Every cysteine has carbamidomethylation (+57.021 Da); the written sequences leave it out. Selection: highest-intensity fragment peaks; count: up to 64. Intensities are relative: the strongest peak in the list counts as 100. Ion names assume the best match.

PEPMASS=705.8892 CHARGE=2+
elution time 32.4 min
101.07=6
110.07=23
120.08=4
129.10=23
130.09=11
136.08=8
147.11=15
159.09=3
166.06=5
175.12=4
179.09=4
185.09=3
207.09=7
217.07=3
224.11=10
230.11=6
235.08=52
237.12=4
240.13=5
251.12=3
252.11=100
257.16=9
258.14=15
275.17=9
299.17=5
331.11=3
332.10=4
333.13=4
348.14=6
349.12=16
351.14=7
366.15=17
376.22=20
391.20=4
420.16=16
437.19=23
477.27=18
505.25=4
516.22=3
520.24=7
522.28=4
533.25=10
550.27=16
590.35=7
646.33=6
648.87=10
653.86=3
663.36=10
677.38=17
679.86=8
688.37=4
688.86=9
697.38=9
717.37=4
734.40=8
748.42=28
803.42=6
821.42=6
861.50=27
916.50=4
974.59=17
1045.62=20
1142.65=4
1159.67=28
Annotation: 252.11 b2, 235.08 b2-NH3, 1159.67 y11, 748.42 y7, 861.50 y8, 110.07 H immonium, 129.10 y1-H2O, 437.19 b4, 376.22 y3, 1045.62 y10, 477.27 y4, 677.38 y6, 366.15 b3, 974.59 y9, 349.12 b3-NH3, 550.27 b5, 420.16 b4-NH3, 147.11 y1, 258.14 y2-NH3, 130.09 y1-NH3, 663.36 b6, 224.11 a2, 648.87 y12 2+, 533.25 b5-NH3, 275.17 y2, 697.38 precursor-NH3 2+, 257.16 y2-H2O, 734.40 b7, 590.35 y5, 348.14 b3-H2O, 230.11 internal TQ, 646.33 b6-NH3, 101.07 Q immonium, 803.42 b8-H2O, 821.42 b8, 299.17 internal NAL, 1142.65 y11-NH3, 717.37 b7-NH3, 522.28 a5, 916.50 b9-H2O
Proposed peptide: NHNALLASLTTQK (0.99)
Formula: C60H103N19O20
Intensity explained: 85%
Bond coverage: 12 of 12
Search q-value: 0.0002
Protein match: Attractin (ATRN, O75882)
Location: 818-830
Organism: Homo sapiens
Residues whose order the peaks leave open: none

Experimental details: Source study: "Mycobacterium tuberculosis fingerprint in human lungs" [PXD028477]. The study's record names Homo sapiens and Mycobacterium tuberculosis H37Rv. Recorded for this sample: material: exhaled breath condensate; extract: total protein, trypsin digest. Digest: trypsin. These spectra were measured on Q Exactive HF-X.